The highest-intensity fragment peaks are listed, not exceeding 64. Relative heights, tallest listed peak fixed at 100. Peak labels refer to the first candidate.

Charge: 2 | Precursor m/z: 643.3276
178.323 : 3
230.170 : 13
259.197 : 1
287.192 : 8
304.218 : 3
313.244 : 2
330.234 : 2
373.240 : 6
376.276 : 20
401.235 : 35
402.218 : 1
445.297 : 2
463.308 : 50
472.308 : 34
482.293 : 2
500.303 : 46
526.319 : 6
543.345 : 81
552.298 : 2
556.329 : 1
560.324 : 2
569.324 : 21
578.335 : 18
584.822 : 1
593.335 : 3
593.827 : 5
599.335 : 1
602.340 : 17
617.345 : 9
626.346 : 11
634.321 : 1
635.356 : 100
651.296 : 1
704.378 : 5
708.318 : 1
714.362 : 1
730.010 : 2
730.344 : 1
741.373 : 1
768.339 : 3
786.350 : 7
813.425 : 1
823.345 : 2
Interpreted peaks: 230.170 tag ion | 259.197 a1 | 287.192 b1 | 373.240 a2 | 376.276 y1 | 401.235 b2 | 445.297 y2-H2O | 463.308 y2 | 472.308 a3 | 482.293 b3-H2O | 500.303 b3 | 560.324 y3-H2O | 578.335 y3 | 617.345 y4-H2O | 634.321 prec-H2O^2 | 635.356 y4 | 651.296 b4 | 708.318 b5 | 768.339 y5-H2O | 786.350 y5 | 823.345 b6
Possible sequences: {"(+229.16)-GNVC(+47.98)GDSK(+229.16)": "90%"}
Calculated mass: 1284.6386 Da | Share of listed intensity explained: 68% | Cleavages seen: 7 of 7 | From protein: Elongation factor 1-alpha 2 (Eef1a2, P62631) | Location: 323-330 | Protein's organism: Mus musculus | Precursor neutral mass: 1284.641 Da | Order not fixed by the main ion series: none

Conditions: The material is from Mus musculus. Digestion protease: trypsin. Mass spectrometer used: Orbitrap Fusion Lumos.